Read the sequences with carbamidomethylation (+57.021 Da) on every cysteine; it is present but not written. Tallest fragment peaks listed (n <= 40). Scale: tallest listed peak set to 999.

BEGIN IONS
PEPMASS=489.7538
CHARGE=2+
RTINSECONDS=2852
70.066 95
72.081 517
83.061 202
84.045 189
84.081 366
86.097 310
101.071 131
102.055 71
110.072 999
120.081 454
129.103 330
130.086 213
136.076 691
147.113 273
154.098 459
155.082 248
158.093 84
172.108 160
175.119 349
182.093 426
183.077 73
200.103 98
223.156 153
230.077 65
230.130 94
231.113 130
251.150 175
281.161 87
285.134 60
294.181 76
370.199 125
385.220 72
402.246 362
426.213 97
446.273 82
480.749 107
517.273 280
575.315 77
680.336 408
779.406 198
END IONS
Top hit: QAVYDNIR - 0.99
Elemental formula: C42H67N13O14
Theoretical neutral mass: 977.4930 Da
Mass error: +0.0 ppm
Explained intensity: 49%
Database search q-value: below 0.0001
From protein: UPF0122 protein SAV1236 (SAV1236, P67248)
Species: Staphylococcus aureus
Neutral mass: 977.493 Da
Identified fragments:
175.119  y1
402.246  y3
517.273  y4
680.336  y5
779.406  y6
200.103  b2
158.093  y1-NH3
385.220  y3-NH3
182.093  b2-H2O
183.077  b2-NH3
281.161  b3-H2O
101.071  a1
172.108  a2
480.749  prec-H2O++
230.077  int(DN)
72.081  Imm-V
84.045  Imm-Q-NH3
86.097  Imm-L/I
136.076  Imm-Y

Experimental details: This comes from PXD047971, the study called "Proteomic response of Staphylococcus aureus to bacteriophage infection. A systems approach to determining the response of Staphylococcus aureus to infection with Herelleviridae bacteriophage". The sample material stems from Staphylococcus aureus. Conditions of this sample: strain: SA191REV (sequence type 239); material: cells; medium: LB. Enzymatic digestion was performed using trypsin. Instrument: Q Exactive HF.